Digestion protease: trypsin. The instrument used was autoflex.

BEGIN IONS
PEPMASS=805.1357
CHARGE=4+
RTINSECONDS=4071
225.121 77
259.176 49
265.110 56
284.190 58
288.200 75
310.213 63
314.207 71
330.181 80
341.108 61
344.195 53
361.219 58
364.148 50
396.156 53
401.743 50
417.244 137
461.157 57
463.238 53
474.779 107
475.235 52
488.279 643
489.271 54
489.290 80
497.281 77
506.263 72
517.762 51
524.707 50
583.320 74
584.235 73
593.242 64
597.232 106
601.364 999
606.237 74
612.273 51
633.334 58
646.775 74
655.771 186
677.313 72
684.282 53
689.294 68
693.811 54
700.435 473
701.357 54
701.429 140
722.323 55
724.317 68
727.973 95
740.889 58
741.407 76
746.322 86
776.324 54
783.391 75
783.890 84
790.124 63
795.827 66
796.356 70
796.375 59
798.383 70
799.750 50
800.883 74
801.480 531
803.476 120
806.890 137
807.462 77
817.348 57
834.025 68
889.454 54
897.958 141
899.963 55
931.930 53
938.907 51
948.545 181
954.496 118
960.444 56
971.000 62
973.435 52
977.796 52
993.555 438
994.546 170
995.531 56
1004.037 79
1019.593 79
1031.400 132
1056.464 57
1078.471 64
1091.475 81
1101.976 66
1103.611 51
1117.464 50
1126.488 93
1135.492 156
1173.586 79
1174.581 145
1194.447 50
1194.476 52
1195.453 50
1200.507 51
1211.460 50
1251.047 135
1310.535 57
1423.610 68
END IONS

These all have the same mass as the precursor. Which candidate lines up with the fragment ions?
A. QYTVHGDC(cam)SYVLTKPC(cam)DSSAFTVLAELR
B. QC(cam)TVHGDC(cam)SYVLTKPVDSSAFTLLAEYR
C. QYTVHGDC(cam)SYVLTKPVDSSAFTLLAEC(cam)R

Answer: A, QYTVHGDC(cam)SYVLTKPC(cam)DSSAFTVLAELR.

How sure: 0.99
Peaks accounted for:
- y2 +LR, 288.20
- y3 +E, 417.24
- y4 +A, 488.28
- y5 +L, 601.36
- y6 +V, 700.44
- y7 +T, 801.48
- y8 +F, 948.55
- y8^2, 474.78
- y9 +A, 1019.59
- y14^2, 783.39
- y16^2 +TK, 897.96
- y17^2 +L, 954.50
- y18^2 +V, 1004.04
- b9^2, 524.71
- b10 +Y, 1211.46
- b10^2, 606.24
- b11 +V, 1310.54
- b11^2, 655.77
- b12 +L, 1423.61
- b18^2, 1056.46
- b20^2 +SA, 1135.49
- y16-NH3^2, 889.45
- y18-NH3^2, 995.53
- b5-NH3, 612.27
- b9-NH3, 1031.40
- b10-NH3, 1194.45
- b10-H2O^2, 597.23
- b11-H2O^2, 646.78
- b19-NH3^2, 1091.48
- b20-H2O^2, 1126.49
- b21-NH3^2, 1200.51
- b22-NH3^2, 1251.05
- parent-NH3^4, 800.88
- VLT internal, 314.21
- y14^2+i, 783.89
- b10-NH3+i, 1195.45